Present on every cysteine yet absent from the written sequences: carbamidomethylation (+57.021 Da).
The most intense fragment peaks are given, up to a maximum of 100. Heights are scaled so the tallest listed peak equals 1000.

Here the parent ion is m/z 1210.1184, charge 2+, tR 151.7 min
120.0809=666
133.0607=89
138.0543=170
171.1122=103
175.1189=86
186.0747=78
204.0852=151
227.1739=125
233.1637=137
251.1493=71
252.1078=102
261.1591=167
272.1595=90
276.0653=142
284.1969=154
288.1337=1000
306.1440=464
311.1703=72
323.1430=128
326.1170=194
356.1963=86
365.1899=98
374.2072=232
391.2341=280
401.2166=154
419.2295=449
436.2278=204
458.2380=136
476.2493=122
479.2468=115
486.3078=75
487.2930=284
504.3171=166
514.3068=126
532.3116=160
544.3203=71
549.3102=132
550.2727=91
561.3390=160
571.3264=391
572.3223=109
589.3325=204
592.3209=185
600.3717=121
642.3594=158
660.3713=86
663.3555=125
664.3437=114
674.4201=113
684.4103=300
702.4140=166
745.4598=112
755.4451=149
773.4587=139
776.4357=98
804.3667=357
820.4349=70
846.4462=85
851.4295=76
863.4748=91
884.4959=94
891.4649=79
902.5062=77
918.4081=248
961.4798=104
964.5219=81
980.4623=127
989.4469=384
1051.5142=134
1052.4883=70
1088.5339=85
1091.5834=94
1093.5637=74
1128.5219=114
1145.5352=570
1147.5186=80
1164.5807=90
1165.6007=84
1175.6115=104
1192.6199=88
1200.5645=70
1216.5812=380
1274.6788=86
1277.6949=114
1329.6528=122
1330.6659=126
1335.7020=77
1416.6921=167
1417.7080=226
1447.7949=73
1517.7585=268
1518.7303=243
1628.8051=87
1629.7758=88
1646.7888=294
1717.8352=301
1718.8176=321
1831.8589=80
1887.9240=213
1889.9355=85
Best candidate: GTFLLGLAETSLAGVANHLLDCF
Posterior probability: 0.99
Modified residues: only the fixed ones | Molecular formula: C109H171N27O33S | Calculated mass: 2418.2253 Da | Precursor mass error: -1.3 ppm | Bond coverage: 16 of 22 | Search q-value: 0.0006 | Taxon: Mus musculus | Specificity: one end was not made by the enzyme | Order taken from the database: G1-F3, H18-D21, C22-F23
Fragment ions:
120.0809 → immonium F
171.1122 → int LG
227.1739 → int LL
233.1637 → int FL-CO
251.1493 → int HL
252.1078 → int NH
261.1591 → int FL
272.1595 → int SLA
276.0653 → int DC
284.1969 → int LLG
288.1337 → b3-H2O
306.1440 → b3
323.1430 → int ANH
326.1170 → y2
365.1899 → int NHL
391.2341 → a4
401.2166 → b4-H2O
419.2295 → b4
436.2278 → int ANHL
504.3171 → a5
514.3068 → b5-H2O
532.3116 → b5
561.3390 → a6
571.3264 → b6-H2O
589.3325 → b6
674.4201 → a7
684.4103 → b7-H2O
702.4140 → b7
745.4598 → a8
755.4451 → b8-H2O
773.4587 → b8
804.3667 → y6
884.4959 → b9-H2O
902.5062 → b9
918.4081 → y7
989.4469 → y8
1088.5339 → y9
1128.5219 → y10-NH3
1145.5352 → y10
1216.5812 → y11
1274.6788 → b13
1329.6528 → y12
1330.6659 → y12 iso1
1416.6921 → y13
1517.7585 → y14
1628.8051 → y15-H2O
1629.7758 → y15-NH3
1646.7888 → y15
1717.8352 → y16
1887.9240 → y18

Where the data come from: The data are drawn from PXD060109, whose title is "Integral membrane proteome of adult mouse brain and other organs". Organism: Mus musculus. Experimental condition: genotype: wild type; material: spleen; extract: integral membrane fraction (carbonate-extracted); time: adult. The enzyme used for digestion was trypsin.